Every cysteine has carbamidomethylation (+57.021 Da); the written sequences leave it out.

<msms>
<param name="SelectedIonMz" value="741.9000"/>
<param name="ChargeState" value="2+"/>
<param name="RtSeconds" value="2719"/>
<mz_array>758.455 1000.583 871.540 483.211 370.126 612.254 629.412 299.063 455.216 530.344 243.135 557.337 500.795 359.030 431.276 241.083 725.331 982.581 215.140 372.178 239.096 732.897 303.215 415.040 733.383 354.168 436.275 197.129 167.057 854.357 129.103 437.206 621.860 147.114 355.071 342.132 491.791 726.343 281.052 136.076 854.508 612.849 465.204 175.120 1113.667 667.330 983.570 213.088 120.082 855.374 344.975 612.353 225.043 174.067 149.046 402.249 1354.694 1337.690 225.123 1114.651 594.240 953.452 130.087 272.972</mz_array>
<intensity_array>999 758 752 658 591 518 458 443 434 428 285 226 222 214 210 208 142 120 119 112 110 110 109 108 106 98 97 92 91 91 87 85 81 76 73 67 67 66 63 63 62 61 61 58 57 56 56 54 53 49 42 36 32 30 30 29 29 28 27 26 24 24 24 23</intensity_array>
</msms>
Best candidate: (-17.03)-QEEIEIEVVQRK
Posterior probability: 90%
Close rivals: none
Modified residues: cyclisation to pyroglutamate on the N-terminus; Calculated monoisotopic mass: 1481.7726 Da; Precursor mass error: +8.7 ppm; Intensity explained: 79%; Measured neutral mass: 1481.785 Da; Order not shown by the fragments: Q1-E2
Peak annotations: y6 at 758.455, y8 at 1000.583, y7 at 871.540, b4 at 483.211, b3 at 370.126, b5 at 612.254, y5 at 629.412, a4 at 455.216, y4 at 530.344, EI internal at 243.135, y9^2+ at 557.337, y8^2+ at 500.795, y3 at 431.276, b2 at 241.083, y8-18 at 982.581, EI-28 internal at 215.140, EEI internal at 372.178, prec-18^2+ at 732.897, y2 at 303.215, prec-17^2+ at 733.383, EEI-18 internal at 354.168, y7^2+ at 436.275, y1-18 at 129.103, y10^2+ at 621.860, y1 at 147.114, a3 at 342.132, y8-18^2+ at 491.791, y7-17 at 854.508, y10-18^2+ at 612.849, b4-18 at 465.204, y9 at 1113.667, a2 at 213.088, EI-18 internal at 225.123, b5-18 at 594.240, b8 at 953.452, y1-17 at 130.087

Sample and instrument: The sample material stems from Homo sapiens. The peptides result from digestion with trypsin. MS/MS fragmentation: HCD.